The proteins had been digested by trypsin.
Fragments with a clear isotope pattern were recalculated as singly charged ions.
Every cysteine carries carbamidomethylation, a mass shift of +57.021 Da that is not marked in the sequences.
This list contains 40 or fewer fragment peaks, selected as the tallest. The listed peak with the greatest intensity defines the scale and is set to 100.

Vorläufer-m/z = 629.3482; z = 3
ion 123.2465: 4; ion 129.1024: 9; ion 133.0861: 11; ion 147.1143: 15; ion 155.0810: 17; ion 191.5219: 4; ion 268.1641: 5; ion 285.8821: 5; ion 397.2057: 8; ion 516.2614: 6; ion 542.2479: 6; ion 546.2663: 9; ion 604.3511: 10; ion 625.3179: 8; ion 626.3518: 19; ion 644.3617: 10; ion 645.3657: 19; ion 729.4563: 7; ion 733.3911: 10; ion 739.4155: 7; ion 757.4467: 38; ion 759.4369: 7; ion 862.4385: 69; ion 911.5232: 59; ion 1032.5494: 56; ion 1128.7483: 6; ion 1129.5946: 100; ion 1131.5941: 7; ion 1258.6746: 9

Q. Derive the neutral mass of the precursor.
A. 1885.023 Da, found by subtracting 1.00728 from the m/z and multiplying the difference by 3.

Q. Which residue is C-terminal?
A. Lysine, i.e. K.

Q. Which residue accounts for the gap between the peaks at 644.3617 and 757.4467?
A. Delta = 113.0850; match: leucine or isoleucine (L/I) (residue mass 113.0841).

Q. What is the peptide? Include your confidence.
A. KLSVN(deam)TIPGIEEVNMIK, high

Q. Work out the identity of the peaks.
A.
y10 1129.5946
y7 862.4385
b9 911.5232
y9 1032.5494
b7 757.4467
b6-H2O 626.3518
int(PG) 155.0810
y1 147.1143
y5 604.3511
y6 733.3911
b6 644.3617
y1-H2O 129.1024
int(PGIEEV) 625.3179
a7 729.4563
int(IPG) 268.1641

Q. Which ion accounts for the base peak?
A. m/z 1129.5946 is labelled y10, which refers to the last 10 residues (PGIEEVNMIK), charge 1+.

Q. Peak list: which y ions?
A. y1, y5, y6, y7, y9 and y10.